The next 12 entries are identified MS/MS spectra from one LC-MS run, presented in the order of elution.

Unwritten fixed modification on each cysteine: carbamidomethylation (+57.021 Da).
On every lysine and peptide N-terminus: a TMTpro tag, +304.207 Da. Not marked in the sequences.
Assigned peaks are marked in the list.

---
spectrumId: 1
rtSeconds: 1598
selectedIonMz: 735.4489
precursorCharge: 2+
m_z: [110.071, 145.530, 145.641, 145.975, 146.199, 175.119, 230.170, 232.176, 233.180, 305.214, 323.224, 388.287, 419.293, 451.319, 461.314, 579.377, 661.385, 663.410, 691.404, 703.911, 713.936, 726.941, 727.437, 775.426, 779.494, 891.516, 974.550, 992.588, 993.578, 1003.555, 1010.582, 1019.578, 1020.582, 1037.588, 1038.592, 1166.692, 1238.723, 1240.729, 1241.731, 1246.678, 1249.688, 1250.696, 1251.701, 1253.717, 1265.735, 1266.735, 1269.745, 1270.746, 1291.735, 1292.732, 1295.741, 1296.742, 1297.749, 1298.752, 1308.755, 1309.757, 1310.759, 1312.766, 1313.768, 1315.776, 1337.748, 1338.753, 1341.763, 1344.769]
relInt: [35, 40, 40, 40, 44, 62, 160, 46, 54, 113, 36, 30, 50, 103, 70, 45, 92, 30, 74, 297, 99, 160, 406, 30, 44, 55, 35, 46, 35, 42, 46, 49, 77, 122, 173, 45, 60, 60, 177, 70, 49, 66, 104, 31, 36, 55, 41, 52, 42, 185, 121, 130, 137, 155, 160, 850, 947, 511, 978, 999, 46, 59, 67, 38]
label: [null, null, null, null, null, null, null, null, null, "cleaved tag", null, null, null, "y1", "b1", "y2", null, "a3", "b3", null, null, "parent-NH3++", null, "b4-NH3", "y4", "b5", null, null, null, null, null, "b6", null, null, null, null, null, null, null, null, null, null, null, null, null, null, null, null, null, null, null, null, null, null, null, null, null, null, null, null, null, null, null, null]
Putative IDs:
- RTETVQK	85%
Mods: only the fixed ones | Calculated monoisotopic mass: 1468.8859 Da | Protein match: Chloride intracellular channel protein 1 (CLIC1, O00299)

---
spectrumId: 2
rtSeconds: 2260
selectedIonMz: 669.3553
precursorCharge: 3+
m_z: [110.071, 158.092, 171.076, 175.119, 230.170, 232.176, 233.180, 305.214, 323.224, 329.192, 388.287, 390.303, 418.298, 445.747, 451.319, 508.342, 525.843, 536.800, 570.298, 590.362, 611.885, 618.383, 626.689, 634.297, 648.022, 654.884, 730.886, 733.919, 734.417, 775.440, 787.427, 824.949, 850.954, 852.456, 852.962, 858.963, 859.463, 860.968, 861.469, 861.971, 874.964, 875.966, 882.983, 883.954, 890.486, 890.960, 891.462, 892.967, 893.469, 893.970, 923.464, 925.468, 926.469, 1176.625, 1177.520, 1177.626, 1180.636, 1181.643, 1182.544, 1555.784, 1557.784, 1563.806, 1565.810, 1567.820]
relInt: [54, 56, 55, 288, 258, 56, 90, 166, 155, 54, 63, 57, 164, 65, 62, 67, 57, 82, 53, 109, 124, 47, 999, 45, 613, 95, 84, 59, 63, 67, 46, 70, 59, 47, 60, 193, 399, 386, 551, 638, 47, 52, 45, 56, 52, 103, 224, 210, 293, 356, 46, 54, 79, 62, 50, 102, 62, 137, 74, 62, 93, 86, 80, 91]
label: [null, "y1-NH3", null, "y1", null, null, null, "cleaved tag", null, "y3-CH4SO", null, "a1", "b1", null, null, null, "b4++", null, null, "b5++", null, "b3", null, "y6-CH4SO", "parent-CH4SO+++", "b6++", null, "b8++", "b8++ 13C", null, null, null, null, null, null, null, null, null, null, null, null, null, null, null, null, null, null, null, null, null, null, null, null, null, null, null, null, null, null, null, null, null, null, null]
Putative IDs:
- LAEKEETGM(ox)AM(ox)R	90%
Mods: oxidation on M9 and oxidation on M11 | Calculated monoisotopic mass: 2005.0469 Da | Protein match: Protein-glutamine gamma-glutamyltransferase 2 (TGM2, P21980)

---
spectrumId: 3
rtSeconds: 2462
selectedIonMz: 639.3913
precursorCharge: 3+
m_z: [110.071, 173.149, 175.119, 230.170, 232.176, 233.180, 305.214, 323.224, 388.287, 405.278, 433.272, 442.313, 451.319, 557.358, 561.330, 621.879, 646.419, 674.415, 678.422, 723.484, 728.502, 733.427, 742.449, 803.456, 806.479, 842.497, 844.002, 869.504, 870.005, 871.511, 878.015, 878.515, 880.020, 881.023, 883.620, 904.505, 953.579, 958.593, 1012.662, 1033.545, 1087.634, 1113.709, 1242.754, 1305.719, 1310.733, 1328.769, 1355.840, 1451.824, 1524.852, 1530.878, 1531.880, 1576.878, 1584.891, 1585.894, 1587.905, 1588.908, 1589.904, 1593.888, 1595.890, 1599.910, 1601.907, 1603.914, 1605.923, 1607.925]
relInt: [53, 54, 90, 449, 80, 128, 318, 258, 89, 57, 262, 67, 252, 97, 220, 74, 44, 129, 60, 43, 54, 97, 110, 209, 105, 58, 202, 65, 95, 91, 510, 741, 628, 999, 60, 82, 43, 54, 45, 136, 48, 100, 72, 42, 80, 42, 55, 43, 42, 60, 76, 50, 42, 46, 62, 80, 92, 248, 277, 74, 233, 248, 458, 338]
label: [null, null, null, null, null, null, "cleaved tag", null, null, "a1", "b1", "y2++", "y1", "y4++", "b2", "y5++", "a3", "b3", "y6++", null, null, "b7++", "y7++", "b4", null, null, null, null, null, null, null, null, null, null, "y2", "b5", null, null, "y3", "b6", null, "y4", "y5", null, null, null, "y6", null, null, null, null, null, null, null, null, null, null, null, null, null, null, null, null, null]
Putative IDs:
- QQLETEKK	99%
Mods: only the fixed ones | Calculated monoisotopic mass: 1915.1560 Da | Protein match: Ezrin (EZR, P15311)

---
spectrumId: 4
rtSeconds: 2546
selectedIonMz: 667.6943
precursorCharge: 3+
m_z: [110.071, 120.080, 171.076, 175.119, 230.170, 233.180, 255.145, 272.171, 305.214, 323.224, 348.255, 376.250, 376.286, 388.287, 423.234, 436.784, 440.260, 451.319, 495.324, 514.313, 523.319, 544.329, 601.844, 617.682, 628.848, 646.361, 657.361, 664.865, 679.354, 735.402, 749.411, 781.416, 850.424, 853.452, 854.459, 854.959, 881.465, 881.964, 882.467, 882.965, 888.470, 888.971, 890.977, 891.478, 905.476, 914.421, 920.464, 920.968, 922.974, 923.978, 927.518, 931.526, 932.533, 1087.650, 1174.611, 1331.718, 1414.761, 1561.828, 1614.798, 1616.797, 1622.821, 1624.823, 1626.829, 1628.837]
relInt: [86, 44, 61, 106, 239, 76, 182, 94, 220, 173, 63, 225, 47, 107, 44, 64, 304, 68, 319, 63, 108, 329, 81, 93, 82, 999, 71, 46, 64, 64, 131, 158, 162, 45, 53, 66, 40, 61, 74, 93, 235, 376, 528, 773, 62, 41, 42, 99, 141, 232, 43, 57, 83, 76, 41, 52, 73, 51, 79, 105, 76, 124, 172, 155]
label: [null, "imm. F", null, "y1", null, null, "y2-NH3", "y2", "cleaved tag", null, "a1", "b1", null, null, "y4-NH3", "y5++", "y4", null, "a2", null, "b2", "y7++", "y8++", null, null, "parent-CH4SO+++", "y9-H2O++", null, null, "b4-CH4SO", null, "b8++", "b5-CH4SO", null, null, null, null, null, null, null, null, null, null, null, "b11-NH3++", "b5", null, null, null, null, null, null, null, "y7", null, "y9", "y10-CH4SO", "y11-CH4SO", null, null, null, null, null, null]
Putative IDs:
- AFM(ox)EDNTKPAPR	99%
Mods: oxidation on M3 | Calculated monoisotopic mass: 2000.0646 Da | Protein match: Olfactomedin-like protein 1 (OLFML1, Q6UWY5)

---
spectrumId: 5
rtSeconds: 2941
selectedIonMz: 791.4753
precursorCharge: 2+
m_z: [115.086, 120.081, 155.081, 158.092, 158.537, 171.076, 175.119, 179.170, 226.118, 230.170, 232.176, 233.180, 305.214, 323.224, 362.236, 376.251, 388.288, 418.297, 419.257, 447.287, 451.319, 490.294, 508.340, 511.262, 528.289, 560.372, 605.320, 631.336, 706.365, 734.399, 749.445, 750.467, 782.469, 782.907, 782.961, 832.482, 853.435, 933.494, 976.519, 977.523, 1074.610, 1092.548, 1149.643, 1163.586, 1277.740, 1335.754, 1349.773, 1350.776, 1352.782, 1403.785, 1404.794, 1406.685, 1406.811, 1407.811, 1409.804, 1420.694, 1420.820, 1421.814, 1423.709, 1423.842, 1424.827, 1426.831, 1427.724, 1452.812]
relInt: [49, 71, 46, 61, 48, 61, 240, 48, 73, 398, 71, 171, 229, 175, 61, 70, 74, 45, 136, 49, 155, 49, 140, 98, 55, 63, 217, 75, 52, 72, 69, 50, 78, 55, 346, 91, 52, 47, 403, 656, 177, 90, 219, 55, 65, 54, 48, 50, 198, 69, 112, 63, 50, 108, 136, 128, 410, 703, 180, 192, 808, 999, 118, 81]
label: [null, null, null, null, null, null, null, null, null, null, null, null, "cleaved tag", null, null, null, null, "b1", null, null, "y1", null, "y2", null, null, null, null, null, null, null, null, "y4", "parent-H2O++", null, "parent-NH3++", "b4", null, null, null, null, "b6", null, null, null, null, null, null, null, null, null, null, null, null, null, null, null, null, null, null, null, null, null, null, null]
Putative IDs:
- LREEIEGK	90%
Mods: only the fixed ones | Calculated monoisotopic mass: 1580.9383 Da | Protein match: Periostin (POSTN, Q15063)

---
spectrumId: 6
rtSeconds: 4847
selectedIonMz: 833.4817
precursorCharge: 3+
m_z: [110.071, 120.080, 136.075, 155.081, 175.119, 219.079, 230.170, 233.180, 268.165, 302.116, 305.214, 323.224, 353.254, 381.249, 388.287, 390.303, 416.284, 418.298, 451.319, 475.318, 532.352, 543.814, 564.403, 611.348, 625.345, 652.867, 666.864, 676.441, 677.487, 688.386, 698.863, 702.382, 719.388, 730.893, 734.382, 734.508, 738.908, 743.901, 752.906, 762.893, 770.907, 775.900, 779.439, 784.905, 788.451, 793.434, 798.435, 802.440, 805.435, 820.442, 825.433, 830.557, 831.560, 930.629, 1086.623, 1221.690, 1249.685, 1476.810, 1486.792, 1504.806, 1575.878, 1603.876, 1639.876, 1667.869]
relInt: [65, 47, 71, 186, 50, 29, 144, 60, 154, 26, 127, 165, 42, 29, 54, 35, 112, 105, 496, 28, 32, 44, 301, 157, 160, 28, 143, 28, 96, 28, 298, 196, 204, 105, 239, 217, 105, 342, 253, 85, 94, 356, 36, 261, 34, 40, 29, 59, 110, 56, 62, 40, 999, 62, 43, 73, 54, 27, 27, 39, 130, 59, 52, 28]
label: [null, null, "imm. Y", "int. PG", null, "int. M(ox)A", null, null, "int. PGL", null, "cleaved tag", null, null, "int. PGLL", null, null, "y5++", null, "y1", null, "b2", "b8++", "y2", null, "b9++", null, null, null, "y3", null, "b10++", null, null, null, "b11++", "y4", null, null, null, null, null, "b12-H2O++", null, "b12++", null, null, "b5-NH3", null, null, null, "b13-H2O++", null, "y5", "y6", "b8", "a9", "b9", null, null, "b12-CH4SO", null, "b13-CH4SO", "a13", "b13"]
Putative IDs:
- ARPGEITGYM(ox)ATVPGLLK	99%
Mods: oxidation on M10 | Calculated monoisotopic mass: 2497.4224 Da | Protein match: Myeloid-associated differentiation marker (MYADM, Q96S97)

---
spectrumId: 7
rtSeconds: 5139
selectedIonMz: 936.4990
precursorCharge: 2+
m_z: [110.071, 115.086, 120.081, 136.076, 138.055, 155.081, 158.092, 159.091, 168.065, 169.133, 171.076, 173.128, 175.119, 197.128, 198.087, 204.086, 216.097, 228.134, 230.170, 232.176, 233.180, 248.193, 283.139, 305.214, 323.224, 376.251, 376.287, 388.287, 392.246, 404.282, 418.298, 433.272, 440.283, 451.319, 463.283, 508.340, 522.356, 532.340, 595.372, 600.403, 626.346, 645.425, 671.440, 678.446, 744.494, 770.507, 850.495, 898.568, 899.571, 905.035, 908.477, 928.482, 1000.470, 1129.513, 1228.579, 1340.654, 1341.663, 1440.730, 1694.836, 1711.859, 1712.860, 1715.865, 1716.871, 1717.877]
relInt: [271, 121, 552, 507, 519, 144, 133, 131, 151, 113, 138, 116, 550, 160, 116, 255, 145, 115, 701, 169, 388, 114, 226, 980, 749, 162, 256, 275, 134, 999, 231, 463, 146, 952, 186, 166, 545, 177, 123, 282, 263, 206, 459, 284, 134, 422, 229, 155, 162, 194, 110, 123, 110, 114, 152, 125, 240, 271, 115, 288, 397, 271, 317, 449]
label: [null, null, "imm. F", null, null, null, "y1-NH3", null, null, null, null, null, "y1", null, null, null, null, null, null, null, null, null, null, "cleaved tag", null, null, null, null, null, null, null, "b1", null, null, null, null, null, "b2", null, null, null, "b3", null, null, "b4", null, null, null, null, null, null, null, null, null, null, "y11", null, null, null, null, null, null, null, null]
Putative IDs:
- QVLVENFSNFTNR	90%
Mods: only the fixed ones | Calculated monoisotopic mass: 1870.9862 Da | Protein match: Thromboxane-A synthase (TBXAS1, P24557)
Probable second peptide in the scan: VPVAVQGEDTVQSLTQGDGVAK, charge 3, m/z 936.18; its peaks: y1 (451.319); y2 (522.356); b3 (600.403); b4 (671.440); y4 (678.446); b5 (770.507); y6 (850.495); b6 (898.568)

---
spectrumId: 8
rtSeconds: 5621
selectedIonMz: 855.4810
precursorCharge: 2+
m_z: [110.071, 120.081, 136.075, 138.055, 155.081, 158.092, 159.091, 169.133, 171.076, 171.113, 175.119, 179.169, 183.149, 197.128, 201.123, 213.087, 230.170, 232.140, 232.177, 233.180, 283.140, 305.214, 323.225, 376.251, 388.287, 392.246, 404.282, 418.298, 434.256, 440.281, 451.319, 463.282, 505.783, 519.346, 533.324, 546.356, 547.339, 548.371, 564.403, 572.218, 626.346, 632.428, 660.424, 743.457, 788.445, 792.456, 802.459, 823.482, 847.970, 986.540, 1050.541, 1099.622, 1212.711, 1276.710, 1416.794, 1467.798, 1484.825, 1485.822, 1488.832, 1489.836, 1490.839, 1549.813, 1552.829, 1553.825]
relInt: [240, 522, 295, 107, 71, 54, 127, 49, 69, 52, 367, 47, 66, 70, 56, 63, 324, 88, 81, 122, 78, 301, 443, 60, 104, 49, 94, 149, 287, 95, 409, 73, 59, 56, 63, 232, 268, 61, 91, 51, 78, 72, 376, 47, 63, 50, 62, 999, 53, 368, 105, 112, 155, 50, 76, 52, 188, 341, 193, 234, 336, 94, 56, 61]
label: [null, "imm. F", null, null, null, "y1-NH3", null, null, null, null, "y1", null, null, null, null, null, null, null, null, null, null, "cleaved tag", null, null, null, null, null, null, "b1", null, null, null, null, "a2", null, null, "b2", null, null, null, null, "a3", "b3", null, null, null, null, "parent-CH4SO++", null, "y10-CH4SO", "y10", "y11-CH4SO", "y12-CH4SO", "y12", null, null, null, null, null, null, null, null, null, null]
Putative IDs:
- ELLPGSVM(ox)LGFAR	90%
Mods: oxidation on M8 | Calculated monoisotopic mass: 1708.9507 Da | Protein match: Interferon-induced 35 kDa protein (IFI35, P80217)

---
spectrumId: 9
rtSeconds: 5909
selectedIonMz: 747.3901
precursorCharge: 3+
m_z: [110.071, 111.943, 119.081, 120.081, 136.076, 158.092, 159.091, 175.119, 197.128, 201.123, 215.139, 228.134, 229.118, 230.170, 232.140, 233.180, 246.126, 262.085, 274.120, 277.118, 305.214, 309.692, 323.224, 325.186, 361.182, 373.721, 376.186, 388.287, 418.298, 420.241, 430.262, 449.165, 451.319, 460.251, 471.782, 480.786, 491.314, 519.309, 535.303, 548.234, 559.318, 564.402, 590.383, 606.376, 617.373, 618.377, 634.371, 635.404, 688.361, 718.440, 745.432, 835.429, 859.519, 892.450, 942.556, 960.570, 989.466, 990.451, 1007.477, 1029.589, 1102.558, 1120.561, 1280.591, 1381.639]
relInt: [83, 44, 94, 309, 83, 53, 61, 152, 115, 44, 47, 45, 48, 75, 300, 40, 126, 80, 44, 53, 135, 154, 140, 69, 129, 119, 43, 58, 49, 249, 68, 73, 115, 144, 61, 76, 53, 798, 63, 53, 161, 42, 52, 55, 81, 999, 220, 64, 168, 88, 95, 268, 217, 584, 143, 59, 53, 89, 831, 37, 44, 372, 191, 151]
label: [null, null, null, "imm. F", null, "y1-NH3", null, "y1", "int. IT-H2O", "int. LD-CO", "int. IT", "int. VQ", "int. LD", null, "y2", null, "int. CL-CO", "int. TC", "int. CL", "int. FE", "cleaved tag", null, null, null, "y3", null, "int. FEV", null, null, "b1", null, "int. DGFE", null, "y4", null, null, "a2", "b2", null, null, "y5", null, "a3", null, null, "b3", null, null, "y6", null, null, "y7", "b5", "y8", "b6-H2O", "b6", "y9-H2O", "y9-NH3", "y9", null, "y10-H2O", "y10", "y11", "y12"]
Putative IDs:
- DVVQITCLDGFEVVEGR	99%
Mods: only the fixed ones | Calculated monoisotopic mass: 2239.1479 Da | Protein match: Complement C1s subcomponent (C1S, P09871)

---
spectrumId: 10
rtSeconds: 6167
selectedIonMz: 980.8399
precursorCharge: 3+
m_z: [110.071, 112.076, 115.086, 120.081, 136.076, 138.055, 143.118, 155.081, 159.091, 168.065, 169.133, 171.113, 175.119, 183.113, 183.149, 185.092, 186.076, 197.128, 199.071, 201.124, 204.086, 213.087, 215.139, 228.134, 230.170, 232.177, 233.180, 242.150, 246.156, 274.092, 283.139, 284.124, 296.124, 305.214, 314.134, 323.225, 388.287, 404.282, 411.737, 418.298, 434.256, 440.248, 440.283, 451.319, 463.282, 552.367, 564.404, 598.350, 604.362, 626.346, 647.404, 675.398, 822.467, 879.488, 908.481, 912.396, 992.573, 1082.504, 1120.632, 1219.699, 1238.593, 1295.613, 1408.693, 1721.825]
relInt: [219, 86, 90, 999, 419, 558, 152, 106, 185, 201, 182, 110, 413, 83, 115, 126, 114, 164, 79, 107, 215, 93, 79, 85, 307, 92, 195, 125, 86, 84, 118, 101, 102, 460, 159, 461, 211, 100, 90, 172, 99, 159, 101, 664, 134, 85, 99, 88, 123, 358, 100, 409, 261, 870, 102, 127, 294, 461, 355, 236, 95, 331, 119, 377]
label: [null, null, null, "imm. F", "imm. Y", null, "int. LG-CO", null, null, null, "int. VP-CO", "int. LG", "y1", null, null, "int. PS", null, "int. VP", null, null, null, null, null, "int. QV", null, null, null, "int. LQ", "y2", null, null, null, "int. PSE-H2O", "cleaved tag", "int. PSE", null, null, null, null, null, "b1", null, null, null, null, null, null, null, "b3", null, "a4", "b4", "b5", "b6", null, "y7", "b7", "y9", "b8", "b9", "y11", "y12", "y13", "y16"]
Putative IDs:
- ELGAFGLQVPSELGGVGLCNTQYAR	99%
Mods: only the fixed ones | Calculated monoisotopic mass: 2939.5136 Da | Protein match: Very long-chain specific acyl-CoA dehydrogenase, mitochondrial (ACADVL, P49748)

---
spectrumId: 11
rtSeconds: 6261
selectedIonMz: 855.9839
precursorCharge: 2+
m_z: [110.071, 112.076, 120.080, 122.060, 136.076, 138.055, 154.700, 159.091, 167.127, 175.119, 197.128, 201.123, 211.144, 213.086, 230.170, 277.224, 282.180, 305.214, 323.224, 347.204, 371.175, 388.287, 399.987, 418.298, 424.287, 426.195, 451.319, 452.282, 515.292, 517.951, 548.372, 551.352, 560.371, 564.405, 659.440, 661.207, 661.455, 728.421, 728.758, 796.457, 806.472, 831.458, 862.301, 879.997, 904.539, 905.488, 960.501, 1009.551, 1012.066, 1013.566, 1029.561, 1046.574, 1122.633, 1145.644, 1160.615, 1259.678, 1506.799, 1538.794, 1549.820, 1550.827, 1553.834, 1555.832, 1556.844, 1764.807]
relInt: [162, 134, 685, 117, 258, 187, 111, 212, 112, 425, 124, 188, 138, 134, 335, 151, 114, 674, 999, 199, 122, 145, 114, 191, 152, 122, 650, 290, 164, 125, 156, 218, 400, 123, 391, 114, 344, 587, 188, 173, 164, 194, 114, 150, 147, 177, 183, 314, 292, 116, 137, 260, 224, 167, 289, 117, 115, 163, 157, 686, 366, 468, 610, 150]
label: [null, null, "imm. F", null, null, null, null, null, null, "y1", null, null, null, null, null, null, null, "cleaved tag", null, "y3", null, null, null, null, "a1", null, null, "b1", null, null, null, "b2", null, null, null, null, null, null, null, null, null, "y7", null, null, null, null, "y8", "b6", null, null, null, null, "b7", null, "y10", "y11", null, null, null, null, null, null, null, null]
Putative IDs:
- FVTVEELLETAR	99%
Mods: only the fixed ones | Calculated monoisotopic mass: 1709.9524 Da | Protein match: T-complex protein 11-like protein 1 (TCP11L1, Q9NUJ3)

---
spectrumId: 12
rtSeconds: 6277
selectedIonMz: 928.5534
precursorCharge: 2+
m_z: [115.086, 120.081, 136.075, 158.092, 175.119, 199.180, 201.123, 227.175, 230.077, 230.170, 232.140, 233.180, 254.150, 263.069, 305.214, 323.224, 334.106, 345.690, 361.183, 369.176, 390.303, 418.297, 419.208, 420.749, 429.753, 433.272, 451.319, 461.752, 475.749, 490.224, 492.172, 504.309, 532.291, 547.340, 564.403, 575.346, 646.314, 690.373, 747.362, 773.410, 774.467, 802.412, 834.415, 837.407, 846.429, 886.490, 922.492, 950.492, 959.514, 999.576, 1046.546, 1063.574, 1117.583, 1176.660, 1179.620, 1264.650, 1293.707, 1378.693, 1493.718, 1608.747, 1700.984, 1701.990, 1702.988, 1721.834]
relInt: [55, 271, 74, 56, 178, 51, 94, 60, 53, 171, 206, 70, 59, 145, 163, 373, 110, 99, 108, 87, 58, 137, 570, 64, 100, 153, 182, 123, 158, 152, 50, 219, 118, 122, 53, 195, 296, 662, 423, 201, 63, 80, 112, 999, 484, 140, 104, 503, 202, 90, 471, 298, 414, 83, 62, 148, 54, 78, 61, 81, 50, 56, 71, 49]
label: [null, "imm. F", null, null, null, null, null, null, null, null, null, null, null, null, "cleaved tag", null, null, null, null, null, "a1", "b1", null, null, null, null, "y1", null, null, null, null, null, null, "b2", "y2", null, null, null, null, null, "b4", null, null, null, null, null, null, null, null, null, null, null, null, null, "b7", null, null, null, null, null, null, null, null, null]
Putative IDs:
- LEINFEELLK	90%
Mods: only the fixed ones | Calculated monoisotopic mass: 1855.0952 Da | Protein match: Nexilin (NEXN, Q0ZGT2)
Probable second peptide in the scan: QAADM(ox)ILLDDNFASIVTGVEEGR, charge 3, m/z 928.81; its peaks: y1 (175.119); y2 (232.140); y3 (361.183); y4 (490.224); b2 (504.309); b3 (575.346); y6 (646.314); b4 (690.373); y7 (747.362); b5 (837.407); y8 (846.429); b6 (950.492); y9 (959.514); y10 (1046.546); b7 (1063.574); y11 (1117.583); b8 (1176.660); y12 (1264.650); y13 (1378.693); y14 (1493.718); y15 (1608.747); y16 (1721.834)

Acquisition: Origin (species): Homo sapiens. Proteins were proteolysed with trypsin. Fragmentation was carried out by HCD, with Orbitrap Exploris 480 as the instrument.